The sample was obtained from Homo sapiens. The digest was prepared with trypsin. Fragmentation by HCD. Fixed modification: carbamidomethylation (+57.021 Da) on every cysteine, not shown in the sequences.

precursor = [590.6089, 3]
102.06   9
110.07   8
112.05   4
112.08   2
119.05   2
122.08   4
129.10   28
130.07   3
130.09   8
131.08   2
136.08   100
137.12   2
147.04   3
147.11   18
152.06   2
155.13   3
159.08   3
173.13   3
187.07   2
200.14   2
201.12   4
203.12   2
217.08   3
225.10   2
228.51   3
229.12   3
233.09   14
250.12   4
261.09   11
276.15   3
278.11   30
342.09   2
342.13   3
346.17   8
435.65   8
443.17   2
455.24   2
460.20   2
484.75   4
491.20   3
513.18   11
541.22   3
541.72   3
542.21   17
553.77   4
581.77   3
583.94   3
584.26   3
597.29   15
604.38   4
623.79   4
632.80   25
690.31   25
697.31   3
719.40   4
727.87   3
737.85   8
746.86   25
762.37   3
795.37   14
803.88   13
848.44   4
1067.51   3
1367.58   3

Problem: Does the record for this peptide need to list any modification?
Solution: Modifications to report: none.

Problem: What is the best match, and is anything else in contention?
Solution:
1) YNLDASEEEDSNKKK 0.99

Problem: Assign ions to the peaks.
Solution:
102.06	immonium E
129.10	y1-H2O
130.09	y1-NH3
131.08	int AS-CO
136.08	immonium Y
147.11	y1
159.08	int AS
187.07	int DA
201.12	int LD-CO
217.08	int SE
229.12	int LD
250.12	a2
261.09	b2-NH3
278.11	b2
553.77	y9++
597.29	y10++
604.38	y5
623.79	y11-H2O++
632.80	y11++
690.31	y12++
719.40	y6
737.85	y13-H2O++
746.86	y13++
795.37	y14-NH3++
803.88	y14++
848.44	y7

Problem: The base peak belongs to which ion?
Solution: The peak at m/z 136.08 is immonium Y: the immonium ion of tyrosine.